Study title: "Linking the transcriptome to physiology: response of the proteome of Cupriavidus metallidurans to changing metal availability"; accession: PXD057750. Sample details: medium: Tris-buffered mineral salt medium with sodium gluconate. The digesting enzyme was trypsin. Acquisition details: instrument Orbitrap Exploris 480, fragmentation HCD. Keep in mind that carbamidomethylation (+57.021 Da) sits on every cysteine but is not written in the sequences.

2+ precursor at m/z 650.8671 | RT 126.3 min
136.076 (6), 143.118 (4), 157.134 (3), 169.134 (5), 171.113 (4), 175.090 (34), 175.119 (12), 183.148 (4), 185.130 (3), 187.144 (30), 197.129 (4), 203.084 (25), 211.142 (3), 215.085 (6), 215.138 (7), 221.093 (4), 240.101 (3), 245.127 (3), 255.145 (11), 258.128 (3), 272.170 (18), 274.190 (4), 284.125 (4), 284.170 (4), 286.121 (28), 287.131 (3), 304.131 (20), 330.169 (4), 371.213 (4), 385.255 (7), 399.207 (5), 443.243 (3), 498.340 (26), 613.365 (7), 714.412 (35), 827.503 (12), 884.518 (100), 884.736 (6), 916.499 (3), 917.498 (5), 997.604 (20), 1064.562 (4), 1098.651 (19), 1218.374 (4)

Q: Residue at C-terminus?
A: Arginine (R).

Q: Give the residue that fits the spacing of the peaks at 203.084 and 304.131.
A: They sit 101.047 apart, and that matches threonine (T) (residue mass 101.048).

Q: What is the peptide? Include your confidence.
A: AMTIGITDLLPR
Posterior probability: 99%

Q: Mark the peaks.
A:
mz,ion
143.118,int(IG-28)
171.113,int(IG)
175.090,a2
175.119,y1
183.148,int(LP-28)
187.144,int(TI-28)
197.129,int(TI-18)
203.084,b2
211.142,int(LP)
215.138,int(TI)
255.145,y2-17
272.170,y2
286.121,b3-18
304.131,b3
385.255,y3
399.207,b4-18
498.340,y4
613.365,y5
714.412,y6
827.503,y7
884.518,y8
997.604,y9
1098.651,y10

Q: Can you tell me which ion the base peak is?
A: Ion: y8. m/z: 884.518. Corresponds to the last 8 residues (GITDLLPR), charge 1+.

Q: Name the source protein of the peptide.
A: 2-octaprenyl-6-methoxyphenol hydroxylase, FAD/NAD(P)-binding protein (ubiH, Q1LRB0), residues 366 to 377.

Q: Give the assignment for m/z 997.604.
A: The peak at m/z 997.604 is the ion y9, which here means the last 9 residues (IGITDLLPR), charge 1+.